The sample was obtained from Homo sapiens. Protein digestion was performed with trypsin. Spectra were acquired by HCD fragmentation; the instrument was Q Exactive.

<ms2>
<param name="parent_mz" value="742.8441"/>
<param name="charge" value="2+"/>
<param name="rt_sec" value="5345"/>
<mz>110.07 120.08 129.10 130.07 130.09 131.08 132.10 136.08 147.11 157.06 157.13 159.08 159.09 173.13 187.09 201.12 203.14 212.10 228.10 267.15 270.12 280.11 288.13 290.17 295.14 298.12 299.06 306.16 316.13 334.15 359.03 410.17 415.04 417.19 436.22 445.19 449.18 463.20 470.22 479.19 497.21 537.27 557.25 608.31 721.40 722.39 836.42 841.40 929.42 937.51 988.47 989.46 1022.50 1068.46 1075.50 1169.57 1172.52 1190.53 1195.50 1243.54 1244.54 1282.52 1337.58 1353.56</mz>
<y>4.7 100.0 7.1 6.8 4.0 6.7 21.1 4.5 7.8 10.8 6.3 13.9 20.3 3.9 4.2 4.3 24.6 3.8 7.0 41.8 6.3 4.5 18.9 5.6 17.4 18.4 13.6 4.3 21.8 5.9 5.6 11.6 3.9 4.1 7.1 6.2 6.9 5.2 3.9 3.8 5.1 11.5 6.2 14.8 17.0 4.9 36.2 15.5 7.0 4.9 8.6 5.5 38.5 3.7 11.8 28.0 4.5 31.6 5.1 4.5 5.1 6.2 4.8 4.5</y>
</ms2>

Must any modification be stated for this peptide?
None to report.

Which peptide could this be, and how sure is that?
* EWFWDLATGTMK, confident, 99%

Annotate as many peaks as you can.
147.11 y1, 436.22 y4, 537.27 y5, 608.31 y6, 836.42 y8, 1022.50 y9, 1169.57 y10, 316.13 b2, 463.20 b3, 129.10 y1-H2O, 130.09 y1-NH3, 298.12 b2-H2O, 445.19 b3-H2O, 288.13 a2, 131.08 TG-CO internal, 159.08 TG internal, 306.16 WF-CO internal, 334.15 WF internal, 449.18 FWD internal, 120.08 imm. F, 159.09 imm. W

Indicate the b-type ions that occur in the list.
b2 and b3.

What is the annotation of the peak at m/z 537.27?
m/z 537.27: y5, the last 5 residues (TGTMK), charge 1+.

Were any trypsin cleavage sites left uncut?
Zero.